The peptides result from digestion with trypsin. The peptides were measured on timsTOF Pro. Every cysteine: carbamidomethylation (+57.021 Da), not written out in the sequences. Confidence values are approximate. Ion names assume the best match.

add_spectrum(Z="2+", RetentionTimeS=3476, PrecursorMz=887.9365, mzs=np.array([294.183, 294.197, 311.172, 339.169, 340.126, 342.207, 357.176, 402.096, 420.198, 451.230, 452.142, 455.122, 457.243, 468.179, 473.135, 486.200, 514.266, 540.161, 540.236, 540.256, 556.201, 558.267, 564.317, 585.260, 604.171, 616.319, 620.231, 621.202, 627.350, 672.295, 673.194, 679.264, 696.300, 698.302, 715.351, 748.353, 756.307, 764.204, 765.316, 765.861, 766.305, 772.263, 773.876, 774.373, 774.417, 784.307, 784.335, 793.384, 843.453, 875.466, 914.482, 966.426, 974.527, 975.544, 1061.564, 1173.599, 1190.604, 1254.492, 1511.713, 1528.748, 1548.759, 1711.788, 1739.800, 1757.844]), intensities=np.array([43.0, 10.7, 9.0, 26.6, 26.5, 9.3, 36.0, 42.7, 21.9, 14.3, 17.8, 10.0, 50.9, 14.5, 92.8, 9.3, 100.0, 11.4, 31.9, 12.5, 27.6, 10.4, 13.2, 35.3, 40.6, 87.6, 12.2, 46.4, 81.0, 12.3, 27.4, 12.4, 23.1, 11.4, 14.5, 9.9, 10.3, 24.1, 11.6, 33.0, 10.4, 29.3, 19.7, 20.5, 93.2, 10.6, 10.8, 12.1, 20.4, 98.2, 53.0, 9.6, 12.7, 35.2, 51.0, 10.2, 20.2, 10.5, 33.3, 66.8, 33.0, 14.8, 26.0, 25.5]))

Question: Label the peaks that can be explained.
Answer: y2 +FK 294.18; y3 +Y 457.24; y4 +G 514.27; y5 +L 627.35; y6 +F 774.42; y7 +T 875.47; y8 +V 974.53; y9 +S 1061.56; y10 +E 1190.60; y13^2 +QNN 773.88; b3 +EVQ 357.18; b5 +NN 585.26; y13-H2O 1528.75; b3-H2O 339.17; b6-H2O 696.30; b7-NH3 784.31; y13^2 13C 774.37

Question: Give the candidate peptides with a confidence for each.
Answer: EVQNNESVTFLGYFK
Confidence: 99%
Runners-up: none in contention

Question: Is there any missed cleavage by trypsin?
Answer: No missed cleavages.